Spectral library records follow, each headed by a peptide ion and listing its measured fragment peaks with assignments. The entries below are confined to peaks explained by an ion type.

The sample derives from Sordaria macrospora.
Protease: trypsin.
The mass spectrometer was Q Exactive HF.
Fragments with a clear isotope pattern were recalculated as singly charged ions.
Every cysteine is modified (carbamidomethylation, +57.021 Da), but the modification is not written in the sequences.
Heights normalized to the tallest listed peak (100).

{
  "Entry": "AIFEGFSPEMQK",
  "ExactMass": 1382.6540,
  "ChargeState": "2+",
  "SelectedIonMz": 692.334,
  "m_z": [101.072, 102.056, 104.053, 120.081, 129.102, 130.087, 147.113, 157.134, 169.061, 177.101, 185.129, 187.072, 199.108, 205.098, 227.103, 249.124, 258.144, 275.172, 277.118, 314.134, 316.127, 332.199, 334.140, 358.141, 406.213, 445.176, 453.214, 486.201, 535.253, 615.287, 632.308, 719.338, 866.410, 923.430, 1034.460, 1052.472, 1199.538],
  "ab": [15, 2, 2, 100, 14, 7, 14, 89, 2, 2, 56, 2, 7, 3, 22, 48, 12, 11, 47, 2, 2, 15, 23, 7, 28, 2, 2, 11, 3, 2, 71, 49, 11, 94, 12, 20, 31],
  "ann": ["imm(Q)", "imm(E)", "imm(M)", "imm(F)", "y1-H2O+", "y1-NH3+", "y1+", "a2+", "EG-H2O internal", "GF-CO internal", "b2+", "EG internal", "PE-CO internal", "GF internal", "PE internal", "FE-CO internal", "y2-NH3+", "y2+", "FE internal", "SPE internal", "FEG-H2O internal", "b3+", "FEG internal", "PEM internal", "y3+", "SPEM internal", "y8-H2O++", "PEMQ internal", "y4+", "y5-NH3+", "y5+", "y6+", "y7+", "y8+", "y9-H2O+", "y9+", "y10+"]
}
Confidence: 99%

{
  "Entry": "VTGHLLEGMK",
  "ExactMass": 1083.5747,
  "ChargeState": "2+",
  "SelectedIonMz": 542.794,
  "m_z": [84.045, 84.082, 86.097, 102.056, 104.054, 110.072, 129.103, 130.087, 147.113, 173.129, 183.113, 201.124, 240.136, 296.135, 308.171, 335.175, 367.209, 395.203, 409.221, 577.302, 690.388, 827.446, 884.469, 985.515],
  "ab": [19, 52, 100, 13, 15, 80, 70, 36, 62, 46, 36, 25, 9, 13, 36, 23, 12, 11, 8, 28, 38, 62, 75, 61],
  "ann": ["imm(E-H2O)", "imm(K-NH3)", "imm(L/I)", "imm(E)", "imm(M)", "imm(H)", "y1-H2O+", "y1-NH3+", "y1+", "a2+", "b2-H2O+", "b2+", "b3-H2O+", "TGH internal", "GHL internal", "y3+", "a4+", "b4+", "TGHL internal", "y5+", "y6+", "y7+", "y8+", "y9+"]
}
Confidence: 99%